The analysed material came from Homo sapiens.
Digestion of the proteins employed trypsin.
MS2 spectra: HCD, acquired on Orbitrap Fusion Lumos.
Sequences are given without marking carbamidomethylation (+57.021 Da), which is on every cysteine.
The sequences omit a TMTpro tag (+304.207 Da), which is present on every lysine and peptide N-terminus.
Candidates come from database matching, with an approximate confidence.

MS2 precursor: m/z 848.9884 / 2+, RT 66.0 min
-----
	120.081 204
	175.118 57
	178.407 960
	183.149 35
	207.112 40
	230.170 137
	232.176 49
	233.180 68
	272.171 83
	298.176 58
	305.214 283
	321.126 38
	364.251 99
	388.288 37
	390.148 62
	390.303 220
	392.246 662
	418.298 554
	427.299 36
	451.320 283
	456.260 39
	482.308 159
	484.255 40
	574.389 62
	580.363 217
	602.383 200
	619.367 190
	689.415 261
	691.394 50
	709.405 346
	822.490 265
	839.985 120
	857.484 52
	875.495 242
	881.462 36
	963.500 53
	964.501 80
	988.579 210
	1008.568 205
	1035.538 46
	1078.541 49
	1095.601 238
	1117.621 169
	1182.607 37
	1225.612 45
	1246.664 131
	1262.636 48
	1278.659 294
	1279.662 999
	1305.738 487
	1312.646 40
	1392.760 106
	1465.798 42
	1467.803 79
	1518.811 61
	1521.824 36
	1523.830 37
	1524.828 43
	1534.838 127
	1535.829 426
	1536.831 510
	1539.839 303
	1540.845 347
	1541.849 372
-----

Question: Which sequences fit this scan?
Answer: SPLSWIEEK - 90%

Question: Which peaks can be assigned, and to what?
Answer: b1 at 392.25; y8 at 1305.74; y3 at 709.41; y1 at 451.32; whole tag at 305.21; y4 at 822.49; b4 at 689.42; b5 at 875.50; y6 at 1095.60; y2 at 580.36; b6 at 988.58; y5 at 1008.57; b3 at 602.38; b7 at 1117.62; b8 at 1246.66; p-H2O²⁺ at 839.99; a1 at 364.25; a3 at 574.39; PLS internal at 298.18; b5-H2O at 857.48; y3-H2O at 691.39; PLSW internal at 484.26